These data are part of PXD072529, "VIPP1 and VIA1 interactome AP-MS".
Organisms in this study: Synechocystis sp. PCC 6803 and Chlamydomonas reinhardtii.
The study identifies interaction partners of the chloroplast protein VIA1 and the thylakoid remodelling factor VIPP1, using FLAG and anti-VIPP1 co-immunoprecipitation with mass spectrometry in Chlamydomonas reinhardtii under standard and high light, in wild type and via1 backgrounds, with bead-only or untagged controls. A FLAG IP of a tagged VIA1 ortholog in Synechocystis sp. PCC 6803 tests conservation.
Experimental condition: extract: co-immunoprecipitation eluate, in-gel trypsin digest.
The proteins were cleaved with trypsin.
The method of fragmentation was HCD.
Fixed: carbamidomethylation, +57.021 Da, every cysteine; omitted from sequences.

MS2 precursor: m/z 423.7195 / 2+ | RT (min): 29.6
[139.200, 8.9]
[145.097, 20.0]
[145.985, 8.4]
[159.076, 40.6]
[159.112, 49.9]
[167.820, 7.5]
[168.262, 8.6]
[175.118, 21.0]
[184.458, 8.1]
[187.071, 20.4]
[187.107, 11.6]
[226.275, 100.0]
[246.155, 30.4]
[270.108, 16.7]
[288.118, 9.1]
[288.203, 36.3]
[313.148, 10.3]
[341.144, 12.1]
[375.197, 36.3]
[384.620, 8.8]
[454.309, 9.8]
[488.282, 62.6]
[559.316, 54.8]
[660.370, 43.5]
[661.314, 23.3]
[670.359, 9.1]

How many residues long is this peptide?
It has 8 residues.

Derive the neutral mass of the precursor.
The expression (m/z − 1.00728) × 2 evaluates to 845.424 Da.

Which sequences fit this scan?
DATAIEAR - 99%

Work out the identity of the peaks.
175.118 is y1, 246.155 is y2, 375.197 is y3, 488.282 is y4, 559.316 is y5, 660.370 is y6, 187.071 is b2, 288.118 is b3, 270.108 is b3-18, 341.144 is b4-18, 159.076 is a2

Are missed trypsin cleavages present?
Missed sites: 0.

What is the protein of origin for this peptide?
RNA helicase (CHLRE_07g329150v5, A0A2K3DJQ8, Chlamydomonas reinhardtii), residues 739 to 746 (shared; other genes: 1).

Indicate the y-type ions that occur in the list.
y1, y2, y3, y4, y5 and y6.

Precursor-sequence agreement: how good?
Error in ppm: +0.2 (calculated m/z 423.7194).